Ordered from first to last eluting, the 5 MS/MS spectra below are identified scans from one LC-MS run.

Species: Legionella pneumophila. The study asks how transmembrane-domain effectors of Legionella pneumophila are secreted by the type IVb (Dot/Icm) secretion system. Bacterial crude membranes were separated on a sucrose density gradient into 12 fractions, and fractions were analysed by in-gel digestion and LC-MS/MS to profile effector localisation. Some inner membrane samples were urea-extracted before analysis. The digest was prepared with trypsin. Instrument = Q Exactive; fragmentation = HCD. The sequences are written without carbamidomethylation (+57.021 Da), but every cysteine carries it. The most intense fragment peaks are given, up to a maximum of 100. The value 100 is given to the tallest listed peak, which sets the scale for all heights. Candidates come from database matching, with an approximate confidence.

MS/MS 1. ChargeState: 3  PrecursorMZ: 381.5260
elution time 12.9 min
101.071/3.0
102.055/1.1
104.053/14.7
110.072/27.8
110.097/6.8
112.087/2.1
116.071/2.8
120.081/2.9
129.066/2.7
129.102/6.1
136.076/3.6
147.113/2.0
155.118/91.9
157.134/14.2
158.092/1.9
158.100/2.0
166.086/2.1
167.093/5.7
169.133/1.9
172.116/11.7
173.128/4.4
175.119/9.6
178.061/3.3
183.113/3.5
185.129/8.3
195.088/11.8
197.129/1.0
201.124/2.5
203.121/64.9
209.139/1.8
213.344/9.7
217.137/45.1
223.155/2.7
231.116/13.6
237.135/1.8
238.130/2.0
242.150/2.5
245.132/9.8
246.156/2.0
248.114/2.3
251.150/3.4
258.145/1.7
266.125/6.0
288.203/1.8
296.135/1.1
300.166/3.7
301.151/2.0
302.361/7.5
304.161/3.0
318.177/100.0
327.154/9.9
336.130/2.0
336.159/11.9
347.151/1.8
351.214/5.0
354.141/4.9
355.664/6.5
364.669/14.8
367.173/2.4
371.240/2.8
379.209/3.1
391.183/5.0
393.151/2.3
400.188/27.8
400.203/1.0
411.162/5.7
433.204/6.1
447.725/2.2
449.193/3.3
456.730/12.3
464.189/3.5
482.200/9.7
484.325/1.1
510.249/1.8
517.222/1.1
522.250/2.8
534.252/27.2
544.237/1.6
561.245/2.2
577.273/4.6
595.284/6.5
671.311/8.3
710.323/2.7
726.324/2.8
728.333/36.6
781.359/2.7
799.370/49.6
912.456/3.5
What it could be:
1) VMIAGHTDE(me)R (90%)
Identified fragments: 318.177 is y2, 203.121 is a2, 799.370 is y7, 217.137 is internal MI-CO, 728.333 is y6, 110.072 is immonium H, 400.188 is y7 2+, 534.252 is y4, 364.669 is y6 2+, 104.053 is immonium M, 157.134 is internal IA-CO, 231.116 is b2, 456.730 is y8 2+, 336.159 is y5 2+, 195.088 is internal GH, 327.154 is y5-H2O 2+, 245.132 is internal MI, 175.119 is y1, 185.129 is internal IA, 671.311 is y5, 355.664 is y6-H2O 2+, 433.204 is y3, 266.125 is internal AGH, 167.093 is internal GH-CO, 411.162 is internal GHTD, 391.183 is y7-H2O 2+, 354.141 is internal HTD, 300.166 is y2-H2O, 912.456 is y8, 379.209 is internal IAGH, 101.071 is internal AG-CO, 522.250 is y9 2+, 129.066 is internal AG, 781.359 is y7-H2O, 710.323 is y6-H2O, 242.150 is internal IAG, 367.173 is internal AGHT, 447.725 is y8-H2O 2+, 112.087 is immonium R-NH3, 301.151 is y2-NH3, 336.130 is internal HTD-H2O, 158.092 is y1-NH3, 517.222 is y4-NH3, 296.135 is internal GHT

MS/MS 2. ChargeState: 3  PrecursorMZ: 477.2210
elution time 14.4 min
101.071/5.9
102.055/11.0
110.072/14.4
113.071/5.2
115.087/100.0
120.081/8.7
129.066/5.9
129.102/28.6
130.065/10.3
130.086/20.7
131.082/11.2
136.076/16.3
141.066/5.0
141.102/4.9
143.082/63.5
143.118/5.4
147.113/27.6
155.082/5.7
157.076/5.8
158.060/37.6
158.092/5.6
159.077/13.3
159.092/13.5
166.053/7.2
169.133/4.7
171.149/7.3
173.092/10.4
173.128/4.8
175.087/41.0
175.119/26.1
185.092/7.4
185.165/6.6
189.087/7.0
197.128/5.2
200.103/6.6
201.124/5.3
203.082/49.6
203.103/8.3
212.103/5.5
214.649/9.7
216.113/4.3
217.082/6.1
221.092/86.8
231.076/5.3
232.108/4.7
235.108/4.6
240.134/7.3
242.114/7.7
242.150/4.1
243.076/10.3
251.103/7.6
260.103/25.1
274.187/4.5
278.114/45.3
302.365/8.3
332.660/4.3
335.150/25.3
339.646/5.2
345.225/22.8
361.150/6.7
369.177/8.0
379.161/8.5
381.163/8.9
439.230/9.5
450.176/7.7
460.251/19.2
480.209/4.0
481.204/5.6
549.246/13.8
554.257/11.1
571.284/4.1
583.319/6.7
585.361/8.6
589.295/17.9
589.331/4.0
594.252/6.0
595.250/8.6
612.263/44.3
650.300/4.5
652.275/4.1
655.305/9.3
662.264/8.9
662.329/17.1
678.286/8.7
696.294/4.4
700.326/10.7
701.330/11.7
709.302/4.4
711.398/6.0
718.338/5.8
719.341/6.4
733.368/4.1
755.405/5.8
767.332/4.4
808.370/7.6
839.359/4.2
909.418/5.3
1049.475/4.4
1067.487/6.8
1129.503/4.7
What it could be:
1) HVDENTALVDCR at M+1 (90%)
Identified fragments: 175.119 is y1, 335.150 is y2, 662.329 is y5, 110.072 is immonium H, 549.246 is y4, 102.055 is immonium E, 678.286 is b6-H2O, 595.250 is b5, 450.176 is y3, 158.092 is y1-NH3, 481.204 is b4, 339.646 is b6-H2O 2+, 767.332 is b7, 696.294 is b6, 733.368 is y6

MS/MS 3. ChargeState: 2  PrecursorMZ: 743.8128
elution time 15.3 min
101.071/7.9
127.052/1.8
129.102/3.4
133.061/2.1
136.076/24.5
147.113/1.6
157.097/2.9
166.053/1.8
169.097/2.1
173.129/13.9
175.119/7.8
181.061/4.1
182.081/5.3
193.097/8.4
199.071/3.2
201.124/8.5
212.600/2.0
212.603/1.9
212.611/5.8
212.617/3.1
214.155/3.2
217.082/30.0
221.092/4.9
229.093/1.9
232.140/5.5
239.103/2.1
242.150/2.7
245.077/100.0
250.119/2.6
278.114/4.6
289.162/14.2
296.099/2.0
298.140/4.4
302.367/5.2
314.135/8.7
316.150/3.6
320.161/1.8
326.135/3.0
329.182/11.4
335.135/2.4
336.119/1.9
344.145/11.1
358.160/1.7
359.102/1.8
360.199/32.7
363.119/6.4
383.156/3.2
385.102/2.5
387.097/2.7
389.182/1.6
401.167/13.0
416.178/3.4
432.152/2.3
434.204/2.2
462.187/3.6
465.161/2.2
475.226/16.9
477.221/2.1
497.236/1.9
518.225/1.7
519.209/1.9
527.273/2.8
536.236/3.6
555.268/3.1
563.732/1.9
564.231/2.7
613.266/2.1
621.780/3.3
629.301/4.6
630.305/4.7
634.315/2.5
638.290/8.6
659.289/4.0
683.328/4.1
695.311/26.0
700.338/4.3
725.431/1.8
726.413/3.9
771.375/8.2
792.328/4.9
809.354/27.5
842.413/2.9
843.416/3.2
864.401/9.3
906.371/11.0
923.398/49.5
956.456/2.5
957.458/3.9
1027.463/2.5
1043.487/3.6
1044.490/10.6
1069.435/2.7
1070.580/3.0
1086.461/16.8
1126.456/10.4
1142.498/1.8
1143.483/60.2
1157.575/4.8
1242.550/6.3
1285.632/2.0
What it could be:
1) DEVGYNNGYN(deam)AGGR (99%)
Identified fragments: 245.077 is b2, 1143.483 is y11, 923.398 is y9, 360.199 is y4, 217.082 is a2, 809.354 is y8, 695.311 is y7, 136.076 is immonium Y, 475.226 is y5, 1086.461 is y10, 289.162 is y3, 401.167 is b4, 344.145 is b3, 906.371 is y9-NH3, 1126.456 is y11-NH3, 638.290 is y6, 193.097 is internal GY-CO, 175.119 is y1, 1242.550 is y12, 232.140 is y2, 221.092 is internal GY, 278.114 is internal YN, 316.150 is a3, 536.236 is a5, 129.102 is internal VG-CO, 621.780 is y12 2+, 383.156 is b4-H2O, 326.135 is b3-H2O, 157.097 is internal VG, 1069.435 is y10-NH3, 564.231 is b5, 250.119 is internal YN-CO, 335.135 is internal GYN, 434.204 is internal VGYN, 613.266 is y12-NH3 2+, 563.732 is y11-NH3 2+, 336.119 is internal GYN(deam), 229.093 is internal NN, 320.161 is internal VGY

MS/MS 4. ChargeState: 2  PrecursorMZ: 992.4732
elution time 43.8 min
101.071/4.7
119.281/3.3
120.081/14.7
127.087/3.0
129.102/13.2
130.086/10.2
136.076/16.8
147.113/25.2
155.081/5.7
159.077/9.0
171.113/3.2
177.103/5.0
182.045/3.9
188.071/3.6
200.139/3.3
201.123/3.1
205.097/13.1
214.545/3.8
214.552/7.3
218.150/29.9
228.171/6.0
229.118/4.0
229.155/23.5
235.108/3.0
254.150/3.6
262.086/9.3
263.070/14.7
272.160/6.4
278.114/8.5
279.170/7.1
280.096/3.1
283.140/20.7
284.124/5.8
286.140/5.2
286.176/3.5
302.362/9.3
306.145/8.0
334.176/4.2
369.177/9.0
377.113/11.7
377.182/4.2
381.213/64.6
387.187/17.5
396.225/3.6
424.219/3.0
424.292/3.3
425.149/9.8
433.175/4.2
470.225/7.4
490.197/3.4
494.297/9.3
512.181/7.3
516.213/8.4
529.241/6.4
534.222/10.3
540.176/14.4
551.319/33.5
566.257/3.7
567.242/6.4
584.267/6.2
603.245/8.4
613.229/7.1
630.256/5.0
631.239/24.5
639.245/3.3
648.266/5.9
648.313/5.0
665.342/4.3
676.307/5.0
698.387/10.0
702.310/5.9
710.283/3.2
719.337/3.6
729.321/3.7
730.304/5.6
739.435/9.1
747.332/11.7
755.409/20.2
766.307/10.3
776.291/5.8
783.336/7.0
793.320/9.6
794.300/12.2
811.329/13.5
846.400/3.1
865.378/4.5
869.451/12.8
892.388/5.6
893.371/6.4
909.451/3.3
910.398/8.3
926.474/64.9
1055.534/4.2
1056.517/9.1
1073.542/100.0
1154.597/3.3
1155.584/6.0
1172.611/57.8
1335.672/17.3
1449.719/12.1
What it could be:
1) TGLDM(ox)NYVFGNGFGIYAK at M+1 (99%)
Identified fragments: 1073.542 is y10, 926.474 is y9, 381.213 is y3, 1172.611 is y11, 551.319 is y5, 218.150 is y2, 147.113 is y1, 631.239 is b6-NH3, 755.409 is y7, 387.187 is b4, 1335.672 is y12, 136.076 is immonium Y, 263.070 is internal DM(ox), 120.081 is immonium F, 540.176 is internal DM(ox)NY, 811.329 is b7, 129.102 is y1-H2O, 205.097 is internal FG, 869.451 is y8, 794.300 is b7-NH3, 1449.719 is y13, 747.332 is b7-CH4SO, 377.113 is internal DM(ox)N, 534.222 is b5, 130.086 is y1-NH3, 698.387 is y6, 425.149 is internal M(ox)NY, 793.320 is b7-H2O, 494.297 is y4, 262.086 is internal M(ox)N, 1056.517 is y10-NH3, 369.177 is b4-H2O, 159.077 is b2, 278.114 is internal NY, 516.213 is b5-H2O, 910.398 is b8, 470.225 is b5-CH4SO, 783.336 is a7, 893.371 is b8-NH3, 272.160 is b3, 584.267 is b6-CH4SO, 1155.584 is y11-NH3, 648.266 is b6, 892.388 is b8-H2O, 286.140 is internal GLD, 177.103 is internal FG-CO, 630.256 is b6-H2O, 334.176 is internal GIY, 433.175 is internal GLDM(ox), 377.182 is internal NYV, 229.118 is internal LD, 254.150 is b3-H2O, 490.197 is internal LDM(ox)N, 909.451 is y9-NH3, 200.139 is y2-H2O, 171.113 is internal GL, 846.400 is b8-CH4SO, 201.123 is y2-NH3, 235.108 is internal YA

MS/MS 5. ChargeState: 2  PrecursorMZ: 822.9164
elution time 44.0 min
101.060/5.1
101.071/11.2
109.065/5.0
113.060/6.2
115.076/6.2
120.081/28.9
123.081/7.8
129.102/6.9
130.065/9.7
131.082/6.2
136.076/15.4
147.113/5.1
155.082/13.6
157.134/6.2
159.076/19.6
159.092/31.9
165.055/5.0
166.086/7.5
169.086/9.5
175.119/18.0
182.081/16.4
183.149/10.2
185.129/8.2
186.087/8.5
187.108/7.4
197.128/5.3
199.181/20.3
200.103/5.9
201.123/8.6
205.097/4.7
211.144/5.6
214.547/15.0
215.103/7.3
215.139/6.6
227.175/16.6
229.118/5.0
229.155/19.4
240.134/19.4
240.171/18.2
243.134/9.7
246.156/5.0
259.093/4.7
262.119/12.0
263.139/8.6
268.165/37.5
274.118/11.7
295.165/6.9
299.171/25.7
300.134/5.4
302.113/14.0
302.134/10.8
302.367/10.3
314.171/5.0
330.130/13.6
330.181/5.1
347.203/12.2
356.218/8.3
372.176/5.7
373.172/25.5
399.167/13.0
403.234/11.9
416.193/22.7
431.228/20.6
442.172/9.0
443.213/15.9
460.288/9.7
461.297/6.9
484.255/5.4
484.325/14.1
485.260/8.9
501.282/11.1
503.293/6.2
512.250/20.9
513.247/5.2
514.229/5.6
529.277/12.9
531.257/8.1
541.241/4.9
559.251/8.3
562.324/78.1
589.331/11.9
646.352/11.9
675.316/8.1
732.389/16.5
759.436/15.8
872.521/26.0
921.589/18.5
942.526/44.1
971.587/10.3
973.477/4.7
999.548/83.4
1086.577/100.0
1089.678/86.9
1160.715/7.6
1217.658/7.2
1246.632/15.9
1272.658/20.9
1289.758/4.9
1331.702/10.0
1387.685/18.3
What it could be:
1) ASVDWSGPIE(me)ELTAR (85%)
2) none of these (15%)
Identified fragments: 1086.577 is y10, 999.548 is y9, 942.526 is y8, 268.165 is internal GPI, 159.092 is immonium W, 373.172 is b4, 1272.658 is y11, 159.076 is b2, 240.134 is b3-H2O, 1387.685 is y12, 175.119 is y1, 732.389 is y6, 347.203 is y3, 589.331 is y5, 302.134 is internal SVD, 460.288 is y4, 559.251 is b5, 531.257 is a5, 131.082 is a2, 330.181 is y3-NH3, 246.156 is y2, 541.241 is b5-H2O